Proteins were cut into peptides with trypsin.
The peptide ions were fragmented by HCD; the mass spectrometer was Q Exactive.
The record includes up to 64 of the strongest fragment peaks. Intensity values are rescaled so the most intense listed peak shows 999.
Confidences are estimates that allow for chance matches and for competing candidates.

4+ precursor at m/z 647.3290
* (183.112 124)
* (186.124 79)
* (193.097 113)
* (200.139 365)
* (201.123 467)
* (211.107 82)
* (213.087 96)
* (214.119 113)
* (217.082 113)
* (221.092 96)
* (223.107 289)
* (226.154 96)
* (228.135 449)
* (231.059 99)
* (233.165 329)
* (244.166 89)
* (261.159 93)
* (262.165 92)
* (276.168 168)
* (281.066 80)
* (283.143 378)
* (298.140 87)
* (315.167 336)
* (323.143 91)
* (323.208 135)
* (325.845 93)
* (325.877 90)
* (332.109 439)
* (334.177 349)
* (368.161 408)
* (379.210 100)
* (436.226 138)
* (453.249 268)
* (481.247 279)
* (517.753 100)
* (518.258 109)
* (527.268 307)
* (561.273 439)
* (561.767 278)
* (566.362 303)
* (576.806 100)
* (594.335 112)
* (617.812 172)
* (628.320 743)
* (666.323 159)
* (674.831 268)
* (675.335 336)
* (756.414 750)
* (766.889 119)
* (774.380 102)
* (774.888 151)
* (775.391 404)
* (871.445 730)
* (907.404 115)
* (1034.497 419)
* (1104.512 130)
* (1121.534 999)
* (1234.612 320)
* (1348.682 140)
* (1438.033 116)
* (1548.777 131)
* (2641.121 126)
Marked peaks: y2 = 276.17, y4 = 527.27, y5 = 628.32, y6 = 756.41, y7 = 871.45, y7++ = 436.23, y8 = 1034.50, y8++ = 517.75, y9 = 1121.53, y9++ = 561.27, y10 = 1234.61, y10++ = 617.81, y11 = 1348.68, y11++ = 674.83, y13 = 1548.78, y13++ = 774.89, b3 = 334.18, b4 = 481.25, b5 = 594.34, y9-NH3 = 1104.51, y11-NH3++ = 666.32, b8-H2O = 907.40, a4 = 453.25, internal LS-H2O = 183.11, internal GY-CO = 193.10, internal LN-CO = 200.14, internal LS = 201.12, internal TD = 217.08, internal GY = 221.09, internal LN = 228.14, internal DD = 231.06, internal FL-CO = 233.17, internal FL = 261.16, internal SLN = 315.17, internal TDD = 332.11, internal GYF = 368.16, y8++ isotope = 518.26, y11++ isotope = 675.34
Top candidate: IGYFLTDDLSLNLSYDKTNHTR
P(correct): 0.99
Alternatives: none in contention
PTMs: none | Molecular formula: C115H176N30O38 | Theoretical neutral mass: 2585.2762 Da | Precursor mass error: +4.1 ppm | Matched intensity: 76% | Backbone bonds with an ion: 13 of 21 | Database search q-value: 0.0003 | Order not fixed by the main ion series: I1-Y3, T6-L9, S10-L11, N19-H20, T21-R22